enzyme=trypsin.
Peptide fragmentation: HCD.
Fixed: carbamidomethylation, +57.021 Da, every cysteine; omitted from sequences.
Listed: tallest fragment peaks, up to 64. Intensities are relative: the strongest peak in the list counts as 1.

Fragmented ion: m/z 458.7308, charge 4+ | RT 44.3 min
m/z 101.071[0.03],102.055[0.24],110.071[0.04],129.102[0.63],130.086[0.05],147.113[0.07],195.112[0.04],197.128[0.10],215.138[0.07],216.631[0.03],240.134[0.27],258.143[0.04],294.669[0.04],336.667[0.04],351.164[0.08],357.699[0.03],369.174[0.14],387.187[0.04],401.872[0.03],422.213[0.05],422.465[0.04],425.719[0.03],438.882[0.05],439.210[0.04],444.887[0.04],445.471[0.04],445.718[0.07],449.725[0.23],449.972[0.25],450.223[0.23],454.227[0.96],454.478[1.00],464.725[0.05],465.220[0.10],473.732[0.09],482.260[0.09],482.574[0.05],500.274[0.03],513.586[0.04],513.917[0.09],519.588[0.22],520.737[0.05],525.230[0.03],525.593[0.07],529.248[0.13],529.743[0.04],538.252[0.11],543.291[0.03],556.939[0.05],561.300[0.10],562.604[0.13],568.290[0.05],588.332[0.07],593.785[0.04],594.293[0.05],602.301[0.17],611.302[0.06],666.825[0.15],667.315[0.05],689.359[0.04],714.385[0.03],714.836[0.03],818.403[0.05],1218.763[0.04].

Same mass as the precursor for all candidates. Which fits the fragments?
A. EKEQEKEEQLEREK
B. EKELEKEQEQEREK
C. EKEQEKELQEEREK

B

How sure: almost certain, 99%
Fragment assignments: prec-17^4+ = 454.48 | prec-18^4+ = 454.23 | y_1-18 = 129.10 | b_2-18 = 240.13 | a_1 = 102.06 | b_12^3+ = 519.59 | y_9^2+ = 602.30 | y_10^2+ = 666.83 | b_3-18 = 369.17 | y_8-18^2+ = 529.25 | b_13^3+ = 562.60 | y_8^2+ = 538.25 | y_7-17^2+ = 465.22 | y_4 = 561.30 | b_4-18 = 482.26 | y_7^2+ = 473.73 | y_1 = 147.11 | y_12^3+ = 525.59 | b_5-18 = 611.30 | y_11^3+ = 482.57 | y_13^3+ = 568.29 | y_6 = 818.40 | y_1-17 = 130.09 | y_7-18^2+ = 464.73 | y_8-17^2+ = 529.74 | y_5 = 689.36 | y_9-17^2+ = 593.79 | b_2 = 258.14 | y_10^3+ = 444.89 | b_3 = 387.19 | y_5-17^2+ = 336.67 | y_9^3+ = 401.87 | immonium Q = 101.07 | y_3^2+ = 216.63 | b_4 = 500.27 | y_4-18 = 543.29